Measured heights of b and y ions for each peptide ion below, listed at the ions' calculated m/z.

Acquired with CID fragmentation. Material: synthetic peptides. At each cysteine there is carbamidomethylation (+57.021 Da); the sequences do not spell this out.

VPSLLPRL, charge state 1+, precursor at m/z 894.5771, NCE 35
284.160 20 b3
385.256 262 y3
397.245 93 b4
498.340 60 y4
510.329 255 b5
607.381 38 b6
611.424 176 y5
698.456 220 y6
763.482 999 b7
795.509 55 y7

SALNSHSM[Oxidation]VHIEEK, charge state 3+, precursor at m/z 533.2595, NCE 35
159.076 48 b2
203.103 2 y3^2
272.160 41 b3
276.155 123 y2
328.174 21 y5^2
349.167 3 b7^2
377.708 12 y6^2
386.203 19 b4
405.198 46 y3
422.685 4 b8^2
451.226 5 y7^2
472.219 9 b9^2
473.235 8 b5
494.742 57 y8^2
518.282 70 y4
540.748 19 b10^2
563.271 114 y9^2
597.290 72 b11^2
606.788 179 y10^2
610.294 19 b6
655.341 142 y5
661.812 606 b12^2
663.809 596 y11^2
720.351 999 y12^2
754.409 17 y6
755.870 55 y13^2
844.362 8 b8
901.445 4 y7
943.430 19 b9
988.477 20 y8
1080.489 1 b10

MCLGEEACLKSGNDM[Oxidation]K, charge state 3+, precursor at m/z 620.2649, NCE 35
292.078 141 b2
294.148 52 y2
334.139 3 y6^2
398.187 13 y7^2
405.162 52 b3
409.175 8 y3
454.729 8 y8^2
462.184 16 b4
523.218 8 y4
534.744 14 y9^2
570.263 60 y10^2
580.240 22 y5
591.227 46 b5
634.784 69 y11^2
640.278 6 b11^2
667.272 31 y6
668.788 7 b12^2
699.305 53 y12^2
720.269 20 b6
725.810 13 b13^2
727.816 589 y13^2
783.323 65 b14^2
784.358 999 y14^2
791.306 9 b7
795.367 9 y7
864.373 244 y15^2
908.451 2 y8
951.337 4 b8
1064.421 13 b9
1068.481 6 y9
1139.518 1 y10
1192.516 2 b10

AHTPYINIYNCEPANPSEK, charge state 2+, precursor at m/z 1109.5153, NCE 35
310.151 28 b3
363.187 23 y3
407.204 9 b4
460.240 465 y4
516.227 3 y9^2
537.274 5 b9^2
570.267 38 b5
573.248 36 y10^2
574.283 115 y5
594.296 13 b10^2
645.320 24 y6
654.780 8 y11^2
674.311 11 b11^2
683.351 63 b6
711.322 6 y12^2
738.832 16 b12^2
742.373 788 y7
768.343 12 y13^2
797.394 69 b7
824.885 19 y14^2
871.416 161 y8
879.899 33 b15^2
906.417 45 y15^2
910.478 263 b8
928.425 17 b16^2
954.943 793 y16^2
1005.467 953 y17^2
1031.446 205 y9
1036.463 132 b18^2
1073.542 256 b9
1145.489 364 y10
1187.584 107 b10
1308.552 661 y11
1347.615 73 b11
1421.637 203 y12
1476.658 484 b12
1535.679 539 y13
1573.710 20 b13
1644.748 77 b14
1648.764 147 y14
1758.790 389 b15
1811.827 55 y15
1908.880 999 y16
1942.875 2 b17

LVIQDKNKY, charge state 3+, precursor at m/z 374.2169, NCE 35
182.081 7 y1
213.160 99 b2
276.661 3 y4^2
310.176 1 y2
326.244 2 b3
334.174 2 y5^2
349.216 1 b6^2
398.203 12 y6^2
406.237 1 b7^2
424.219 3 y3
454.302 3 b4
454.745 999 y7^2
470.285 3 b8^2
504.280 118 y8^2
552.314 2 y4
569.329 1 b5
667.341 5 y5
697.424 1 b6
795.400 1 y6

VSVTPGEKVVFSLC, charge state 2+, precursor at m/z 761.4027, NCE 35
286.176 14 b3
292.133 114 y2
379.165 142 y3
387.224 225 b4
449.256 4 b9^2
484.277 17 b5
491.257 13 y8^2
519.768 8 y9^2
526.233 308 y4
541.298 13 b6
568.294 296 y10^2
572.324 21 b11^2
615.840 70 b12^2
618.818 274 y11^2
625.301 134 y5
668.352 113 y12^2
670.341 63 b7
672.382 138 b13^2
724.370 85 y6
798.436 52 b8
852.465 61 y7
897.504 164 b9
981.507 21 y8
996.572 479 b10
1038.529 45 y9
1135.582 999 y10
1143.641 442 b11
1230.673 185 b12
1236.629 125 y11
1335.698 15 y12
1343.757 332 b13
1422.730 2 y13

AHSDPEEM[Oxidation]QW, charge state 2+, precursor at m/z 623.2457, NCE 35
205.097 244 y1
209.103 79 b2
296.135 35 b3
319.132 4 b6^2
333.156 237 y2
383.654 14 b7^2
411.162 467 b4
457.171 178 b8^2
480.191 500 y3
508.215 46 b5
521.201 581 b9^2
609.234 143 y4
637.258 313 b6
738.276 19 y5
766.300 779 b7
835.329 392 y6
913.336 584 b8
950.356 20 y7
1037.388 28 y8
1041.394 999 b9

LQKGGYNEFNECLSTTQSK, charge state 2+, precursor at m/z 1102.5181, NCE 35
362.203 48 y3
370.245 40 b3
427.266 51 b4
463.251 254 y4
484.288 51 b5
519.256 14 b9^2
527.248 10 y9^2
564.299 227 y5
576.278 8 b10^2
584.269 16 y10^2
640.799 2 b11^2
647.351 179 b6
651.331 683 y6
761.394 147 b7
764.415 321 y7
777.356 50 b13^2
779.346 47 y13^2
820.872 17 b14^2
860.878 15 y14^2
871.396 17 b15^2
890.437 295 b8
917.899 30 y16^2
921.920 31 b16^2
924.445 769 y8
1029.465 162 b18^2
1037.505 525 b9
1053.488 529 y9
1151.548 272 b10
1167.531 711 y10
1280.591 390 b11
1314.599 903 y11
1440.621 147 b12
1443.642 417 y12
1553.705 527 b13
1557.685 583 y13
1640.737 202 b14
1720.748 164 y14
1741.785 159 b15
1777.770 210 y15
1834.791 999 y16
1842.833 123 b16
1962.886 113 y17
1970.891 98 b17

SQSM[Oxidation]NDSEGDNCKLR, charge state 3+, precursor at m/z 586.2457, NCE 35
175.119 2 y1
216.098 65 b2
288.203 4 y2
288.668 4 y4^2
303.130 5 b3
345.689 15 y5^2
403.203 2 y6^2
416.298 2 y3
431.714 33 y7^2
450.165 4 b4
496.235 5 y8^2
539.751 44 y9^2
564.208 12 b5
576.329 10 y4
597.264 16 y10^2
654.286 64 y11^2
679.235 6 b6
690.372 6 y5
727.804 121 y12^2
766.267 1 b7
771.320 999 y13^2
791.809 1 b14^2
805.398 2 y6
835.349 1 y14^2
862.420 5 y7
895.310 3 b8
952.331 1 b9
991.463 1 y8
1067.358 2 b10
1078.495 5 y9
1193.521 1 y10
1307.564 1 y11

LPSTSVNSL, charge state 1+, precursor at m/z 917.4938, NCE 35
298.176 33 b3
333.177 82 y3
399.224 142 b4
432.245 75 y4
486.256 223 b5
519.277 108 y5
585.324 786 b6
620.325 330 y6
699.367 999 b7
707.357 168 y7
786.399 639 b8
804.410 838 y8

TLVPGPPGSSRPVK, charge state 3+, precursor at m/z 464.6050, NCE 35
147.113 2 y1
172.121 1 y3^2
215.139 254 b2
246.181 2 y2
250.171 2 y4^2
293.687 1 y5^2
314.207 274 b3
337.203 2 y6^2
343.234 1 y3
411.260 9 b4
414.240 15 y8^2
462.767 1 y9^2
491.277 24 y10^2
525.291 2 b11^2
539.804 999 y11^2
565.334 20 b6
586.367 4 y5
589.338 547 y12^2
623.351 6 b13^2
645.880 13 y13^2
662.387 1 b7
673.399 3 y6
719.409 1 b8
730.421 2 y7
827.473 14 y8
1146.627 1 b12

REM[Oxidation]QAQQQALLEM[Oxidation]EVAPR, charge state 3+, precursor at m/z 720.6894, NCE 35
217.097 1 b3^2
272.172 138 y2
281.126 2 b4^2
286.151 1 b2
286.164 1 y5^2
316.645 1 b5^2
343.209 184 y3
380.674 1 b6^2
424.203 5 y7^2
433.186 3 b3
442.277 19 y4
444.703 4 b7^2
480.745 4 y8^2
508.733 5 b8^2
537.287 12 y9^2
544.251 27 b9^2
561.245 5 b4
571.320 18 y5
600.793 67 b10^2
632.282 9 b5
657.335 79 b11^2
760.341 9 b6
795.374 31 b13^2
800.412 7 y14^2
847.398 51 y7
859.895 54 b14^2
864.441 5 y15^2
888.399 9 b7
909.430 829 b15^2
944.948 999 b16^2
960.482 36 y8
993.475 11 b17^2
1002.480 2 y17^2
1016.458 5 b8
1073.566 13 y9
1087.495 10 b9
1144.603 3 y10
1200.579 9 b10
1272.662 1 y11
1313.663 8 b11
1442.706 1 b12

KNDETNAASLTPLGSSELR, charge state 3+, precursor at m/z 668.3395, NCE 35
209.126 2 y3^2
243.145 1 b2
244.111 3 b4^2
288.203 44 y2
294.635 5 b5^2
296.158 3 y5^2
351.656 3 b6^2
358.172 11 b3
381.211 3 y7^2
387.175 10 b7^2
417.246 24 y3
422.693 16 b8^2
429.738 526 y8^2
466.209 10 b9^2
480.261 98 y9^2
487.215 11 b4
504.278 58 y4
522.751 81 b10^2
536.803 14 y10^2
573.275 999 b11^2
580.320 31 y11^2
588.262 16 b5
591.310 77 y5
615.838 23 y12^2
621.802 44 b12^2
648.331 242 y6
651.357 35 y13^2
702.305 12 b6
706.854 79 b14^2
750.370 62 b15^2
761.415 98 y7
773.342 27 b7
793.886 24 b16^2
823.423 9 y16^2
844.380 67 b8
858.408 979 b17^2
858.468 979 y8
931.412 39 b9
959.516 132 y9
1044.496 57 b10
1072.600 11 y10
1145.543 174 b11
1159.632 12 y11
1230.669 2 y12
1499.734 1 b15